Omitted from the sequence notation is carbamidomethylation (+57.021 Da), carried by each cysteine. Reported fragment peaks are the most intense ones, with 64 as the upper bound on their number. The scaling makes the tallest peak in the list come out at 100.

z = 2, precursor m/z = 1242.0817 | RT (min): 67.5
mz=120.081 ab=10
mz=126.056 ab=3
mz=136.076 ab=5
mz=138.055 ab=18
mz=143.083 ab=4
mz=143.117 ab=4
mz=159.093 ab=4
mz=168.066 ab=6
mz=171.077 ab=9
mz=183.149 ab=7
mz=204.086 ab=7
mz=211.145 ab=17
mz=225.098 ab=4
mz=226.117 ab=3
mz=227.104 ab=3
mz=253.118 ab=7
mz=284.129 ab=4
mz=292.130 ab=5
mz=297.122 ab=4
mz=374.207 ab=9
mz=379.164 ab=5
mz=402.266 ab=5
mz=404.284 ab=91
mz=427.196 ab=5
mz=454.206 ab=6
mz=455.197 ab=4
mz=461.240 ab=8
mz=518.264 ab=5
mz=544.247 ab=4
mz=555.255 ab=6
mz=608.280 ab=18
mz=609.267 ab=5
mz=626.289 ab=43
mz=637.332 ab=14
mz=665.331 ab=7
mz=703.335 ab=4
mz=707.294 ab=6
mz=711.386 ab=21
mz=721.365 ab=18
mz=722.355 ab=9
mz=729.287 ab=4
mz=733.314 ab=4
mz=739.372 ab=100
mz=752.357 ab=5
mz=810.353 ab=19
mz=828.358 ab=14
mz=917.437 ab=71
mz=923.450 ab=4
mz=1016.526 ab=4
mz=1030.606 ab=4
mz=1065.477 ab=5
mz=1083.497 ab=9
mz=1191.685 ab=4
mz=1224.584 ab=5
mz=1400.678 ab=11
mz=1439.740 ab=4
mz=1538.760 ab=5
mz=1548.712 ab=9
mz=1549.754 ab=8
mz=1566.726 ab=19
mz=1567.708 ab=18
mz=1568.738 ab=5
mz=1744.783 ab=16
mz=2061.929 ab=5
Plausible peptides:
- HSQTTAIPSCPEGTVPLYSGFSF, 0.99
Formula: C111H163N27O36S; Theoretical neutral mass: 2482.1475 Da; Precursor error: +0.6 ppm; Organism: Homo sapiens; Cleavage: one end was not made by the enzyme
Assigned peaks: 739.372 b7, 917.437 y8, 626.289 b6, 1566.726 b15, 608.280 b6-H2O, 721.365 b7-H2O, 211.145 IP internal, 1744.783 y16, 1400.678 y13, 120.081 imm F, 722.355 b7-NH3, 1083.497 b10, 374.207 PLY internal, 1548.712 b15-H2O, 461.240 PLYS internal, 665.331 PLYSGF internal, 183.149 IP-CO internal, 253.118 y2, 555.255 b5, 707.294 y6, 454.206 b4, 292.130 SGF internal, 379.164 SGFS internal, 136.076 imm Y, 609.267 b6-NH3, 518.264 PLYSG internal, 1065.477 b10-H2O, 225.098 b2, 1016.526 y9, 923.450 b9, 544.247 y5, 227.104 PE internal

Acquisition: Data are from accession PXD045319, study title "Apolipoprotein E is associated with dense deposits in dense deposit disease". The sample was sourced from Homo sapiens. Sample conditions: material: laser-microdissected glomeruli (FFPE kidney biopsy). Peptides were produced with trypsin as the protease.